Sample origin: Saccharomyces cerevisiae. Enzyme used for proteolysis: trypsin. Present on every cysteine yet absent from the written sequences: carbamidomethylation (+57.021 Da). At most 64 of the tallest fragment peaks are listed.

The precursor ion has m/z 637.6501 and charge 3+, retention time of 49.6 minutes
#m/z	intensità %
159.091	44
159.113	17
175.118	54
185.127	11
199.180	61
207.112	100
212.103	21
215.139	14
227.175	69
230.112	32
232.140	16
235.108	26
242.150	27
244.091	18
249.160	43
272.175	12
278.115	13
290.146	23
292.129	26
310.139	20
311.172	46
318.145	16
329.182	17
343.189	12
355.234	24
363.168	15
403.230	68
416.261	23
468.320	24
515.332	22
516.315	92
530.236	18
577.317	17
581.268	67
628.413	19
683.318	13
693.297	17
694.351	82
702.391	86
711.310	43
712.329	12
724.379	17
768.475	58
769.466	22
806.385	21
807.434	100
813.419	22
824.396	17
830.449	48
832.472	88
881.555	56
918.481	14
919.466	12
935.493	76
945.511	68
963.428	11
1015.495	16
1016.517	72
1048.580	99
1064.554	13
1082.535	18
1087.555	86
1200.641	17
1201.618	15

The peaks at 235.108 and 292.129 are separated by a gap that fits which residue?
The gap equals 57.021 and corresponds to glycine (G), which has a residue mass of 57.021.

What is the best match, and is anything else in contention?
SFGAAGGYIAADQWIIDR (confident, 99%)

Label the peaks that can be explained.
  159.091 imm(W)
  175.118 y1
  207.112 a2
  235.108 b2
  278.115 internal-GGY
  290.146 y2
  292.129 b3
  343.189 y5-17(2+)
  363.168 b4
  403.230 y3
  516.315 y4
  530.236 b7-18
  683.318 a8
  693.297 b8-18
  702.391 y5
  711.310 b8
  806.385 b9-18
  813.419 y6-17
  824.396 b9
  830.449 y6
  1016.517 y8
  1087.555 y9
  1200.641 y10
Apparently also in the isolation window: ILLQILGYGER/2 at m/z 637.88, with b2 227.175, b4 468.320, y5 581.268, y6 694.351, y7 807.434, y8 935.493, y9 1048.580